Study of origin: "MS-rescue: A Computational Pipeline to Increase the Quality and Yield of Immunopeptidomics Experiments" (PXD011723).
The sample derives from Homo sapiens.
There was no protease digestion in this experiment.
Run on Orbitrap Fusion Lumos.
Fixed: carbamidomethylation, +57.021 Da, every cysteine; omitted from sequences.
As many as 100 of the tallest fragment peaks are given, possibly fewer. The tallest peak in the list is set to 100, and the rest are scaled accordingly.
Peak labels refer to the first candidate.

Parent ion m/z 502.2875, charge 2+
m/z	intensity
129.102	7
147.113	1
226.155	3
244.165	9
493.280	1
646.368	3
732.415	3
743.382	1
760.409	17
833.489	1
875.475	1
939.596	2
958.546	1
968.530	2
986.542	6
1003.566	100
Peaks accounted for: 129.10 is y1-H2O, 147.11 is y1, 226.16 is y2-H2O, 244.17 is y2, 493.28 is p-H2O++, 646.37 is b6, 732.42 is a7, 743.38 is b7-NH3, 760.41 is b7, 1003.57 is p
Putative peptide: RLFGATNPK
Conf.: 90%
Mods: none
Elemental formula: C45H74N14O12
Theoretical neutral mass: 1002.5611 Da
Mass error: -0.6 ppm
Share of listed intensity explained: 91%
Cleavages seen: 3 of 8
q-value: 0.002
Species: Homo sapiens
Measured neutral mass: 1002.560 Da
Residues the ladder does not order: R1-T6